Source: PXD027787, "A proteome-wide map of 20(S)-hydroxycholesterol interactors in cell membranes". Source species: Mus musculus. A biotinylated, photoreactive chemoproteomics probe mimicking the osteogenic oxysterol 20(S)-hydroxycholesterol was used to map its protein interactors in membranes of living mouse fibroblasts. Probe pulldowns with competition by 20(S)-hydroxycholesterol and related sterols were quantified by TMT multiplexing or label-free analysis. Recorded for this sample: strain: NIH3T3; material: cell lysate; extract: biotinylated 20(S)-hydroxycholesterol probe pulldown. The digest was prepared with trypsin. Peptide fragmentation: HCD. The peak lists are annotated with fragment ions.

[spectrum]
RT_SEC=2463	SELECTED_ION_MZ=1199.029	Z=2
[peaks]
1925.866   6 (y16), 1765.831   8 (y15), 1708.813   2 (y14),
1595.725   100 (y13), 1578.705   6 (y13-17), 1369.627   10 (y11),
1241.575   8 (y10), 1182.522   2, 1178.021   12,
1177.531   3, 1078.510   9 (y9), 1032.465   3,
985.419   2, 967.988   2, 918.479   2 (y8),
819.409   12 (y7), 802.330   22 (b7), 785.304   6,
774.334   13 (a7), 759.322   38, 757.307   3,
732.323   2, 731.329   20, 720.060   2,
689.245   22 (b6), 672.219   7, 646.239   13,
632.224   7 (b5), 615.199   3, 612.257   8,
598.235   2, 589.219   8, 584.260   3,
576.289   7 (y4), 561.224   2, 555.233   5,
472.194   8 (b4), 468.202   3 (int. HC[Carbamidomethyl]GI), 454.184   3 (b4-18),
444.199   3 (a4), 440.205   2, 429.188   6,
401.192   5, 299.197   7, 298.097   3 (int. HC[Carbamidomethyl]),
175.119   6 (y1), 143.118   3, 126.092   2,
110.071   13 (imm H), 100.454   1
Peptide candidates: {"[Carbamyl]-FGSHC[Carbamidomethyl]GIPEQYC[Carbamidomethyl]VSGVNTWR": "good, 85%", "another sequence or form": "speculative, 15%"}
Modifications: carbamylation on the N-terminus, carbamidomethylation on C5 and carbamidomethylation on C12
Elemental formula: C103H149N31O32S2
Protein: Myoferlin (Myof, Q69ZN7)
Taxon: Mus musculus
Stretches of unproven order: F1-H4, P8-E9, S14-V16, N17-W19